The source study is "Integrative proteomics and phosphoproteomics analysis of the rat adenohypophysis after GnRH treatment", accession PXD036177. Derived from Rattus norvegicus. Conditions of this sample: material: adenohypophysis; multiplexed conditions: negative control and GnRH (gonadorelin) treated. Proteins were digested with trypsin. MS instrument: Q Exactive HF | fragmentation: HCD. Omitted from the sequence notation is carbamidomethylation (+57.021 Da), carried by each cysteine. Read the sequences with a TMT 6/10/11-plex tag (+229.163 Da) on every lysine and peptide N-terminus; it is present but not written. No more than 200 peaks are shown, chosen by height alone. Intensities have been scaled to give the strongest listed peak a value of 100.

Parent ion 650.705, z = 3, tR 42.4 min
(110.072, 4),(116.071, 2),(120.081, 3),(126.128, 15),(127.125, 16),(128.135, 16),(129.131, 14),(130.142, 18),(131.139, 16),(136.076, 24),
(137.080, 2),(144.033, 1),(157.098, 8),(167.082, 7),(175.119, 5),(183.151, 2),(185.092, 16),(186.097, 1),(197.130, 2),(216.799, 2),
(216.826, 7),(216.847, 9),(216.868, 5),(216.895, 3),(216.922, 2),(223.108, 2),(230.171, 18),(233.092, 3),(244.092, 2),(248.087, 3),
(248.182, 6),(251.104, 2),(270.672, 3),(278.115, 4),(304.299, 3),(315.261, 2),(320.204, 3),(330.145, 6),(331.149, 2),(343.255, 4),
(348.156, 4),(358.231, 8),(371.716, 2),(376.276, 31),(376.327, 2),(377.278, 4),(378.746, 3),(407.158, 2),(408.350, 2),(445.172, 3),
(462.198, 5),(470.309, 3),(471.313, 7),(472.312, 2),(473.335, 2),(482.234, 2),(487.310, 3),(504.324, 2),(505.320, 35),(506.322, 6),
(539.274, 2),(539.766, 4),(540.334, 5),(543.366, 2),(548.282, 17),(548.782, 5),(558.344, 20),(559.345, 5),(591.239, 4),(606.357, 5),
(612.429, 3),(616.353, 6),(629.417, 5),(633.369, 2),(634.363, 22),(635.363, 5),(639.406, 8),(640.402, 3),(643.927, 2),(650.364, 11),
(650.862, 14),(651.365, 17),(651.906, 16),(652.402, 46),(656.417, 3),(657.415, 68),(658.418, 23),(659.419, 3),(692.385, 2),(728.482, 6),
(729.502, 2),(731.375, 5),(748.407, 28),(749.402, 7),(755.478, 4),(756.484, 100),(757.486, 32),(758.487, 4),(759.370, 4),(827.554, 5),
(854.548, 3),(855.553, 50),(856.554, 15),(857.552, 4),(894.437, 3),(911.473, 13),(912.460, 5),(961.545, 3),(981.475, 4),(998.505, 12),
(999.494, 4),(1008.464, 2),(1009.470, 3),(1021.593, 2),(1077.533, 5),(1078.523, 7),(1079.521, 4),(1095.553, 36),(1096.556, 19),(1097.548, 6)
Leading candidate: QLSVVVPSYNEEK
Probability: 0.99
Other contenders: n/a
Modifications: only the fixed ones
Backbone bonds with an ion: 12 of 12
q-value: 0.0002
Protein: Dolichyl-phosphate beta-glucosyltransferase (Alg5, A6JVD5)
Protein's organism: Rattus norvegicus
Neutral mass: 1949.093 Da
Order not fixed by the main ion series: none
What each peak is:
126.128  reporter ion
127.125  reporter ion
128.135  reporter ion
129.131  reporter ion
130.142  reporter ion
131.139  reporter ion
136.076  immonium Y
137.080  immonium Y 13C
157.098  internal PS-CO
167.082  internal PS-H2O
185.092  internal PS
186.097  internal PS 13C
197.130  internal VP
223.108  internal SY-CO
230.171  intact tag
233.092  internal SY-H2O
244.092  internal NE
251.104  internal SY
278.115  internal YN
330.145  internal PSY-H2O
331.149  internal PSY-H2O 13C
348.156  internal PSY
358.231  b1
376.276  y1
377.278  y1 13C
407.158  internal YNE
462.198  internal PSYN
471.313  b2
472.312  b2 13C
487.310  y2-H2O
505.320  y2
506.322  y2 13C
539.274  y7-H2O++
539.766  y7-NH3++
540.334  b3-H2O
548.282  y7++
548.782  y7++ 13C
558.344  b3
559.345  b3 13C
591.239  internal PSYNE
616.353  y3-H2O
629.417  a4
634.363  y3
635.363  y3 13C
639.406  b4-H2O
657.415  b4
658.418  b4 13C
659.419  b4 13C2
731.375  y4-NH3
748.407  y4
756.484  b5
757.486  b5 13C
758.487  b5 13C2
827.554  a6
855.553  b6
856.554  b6 13C
857.552  b6 13C2
894.437  y5-NH3
911.473  y5
981.475  y6-NH3
998.505  y6
1077.533  y7-H2O
1078.523  y7-NH3
1079.521  y7-NH3 13C
1095.553  y7
1096.556  y7 13C